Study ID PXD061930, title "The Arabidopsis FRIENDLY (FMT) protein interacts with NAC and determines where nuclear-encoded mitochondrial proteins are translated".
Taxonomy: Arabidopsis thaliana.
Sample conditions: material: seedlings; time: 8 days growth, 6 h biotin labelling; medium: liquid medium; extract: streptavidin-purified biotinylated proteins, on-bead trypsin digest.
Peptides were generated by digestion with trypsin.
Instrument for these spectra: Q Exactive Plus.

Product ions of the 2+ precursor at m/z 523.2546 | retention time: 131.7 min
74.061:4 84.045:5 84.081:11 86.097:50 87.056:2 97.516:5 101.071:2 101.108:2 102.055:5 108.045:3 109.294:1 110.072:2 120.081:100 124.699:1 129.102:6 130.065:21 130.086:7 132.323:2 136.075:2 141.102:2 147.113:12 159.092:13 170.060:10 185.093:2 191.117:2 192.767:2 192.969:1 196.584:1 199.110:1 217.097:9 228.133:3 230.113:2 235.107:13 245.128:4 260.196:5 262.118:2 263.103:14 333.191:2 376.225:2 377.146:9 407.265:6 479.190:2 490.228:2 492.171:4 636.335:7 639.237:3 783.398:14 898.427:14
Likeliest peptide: FDFNDFLK (prob. 99%)
PTMs: none
Molecular formula: C51H68N10O14
Mass error: +2.9 ppm
Matched intensity: 71%
Cleavages seen: 6 of 7
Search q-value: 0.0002
Residues whose order the peaks leave open: N4-D5
What each peak is: 84.081 is imm K-NH3 | 86.097 is imm L/I | 87.056 is imm N | 101.108 is imm K | 120.081 is imm F | 129.102 is y1-H2O | 130.086 is y1-NH3 | 147.113 is y1 | 235.107 is a2 | 260.196 is y2 | 262.118 is internal FN | 263.103 is b2 | 377.146 is internal DFN | 407.265 is y3 | 490.228 is internal NDFL | 492.171 is internal DFND | 636.335 is y5 | 639.237 is b5 | 783.398 is y6 | 898.427 is y7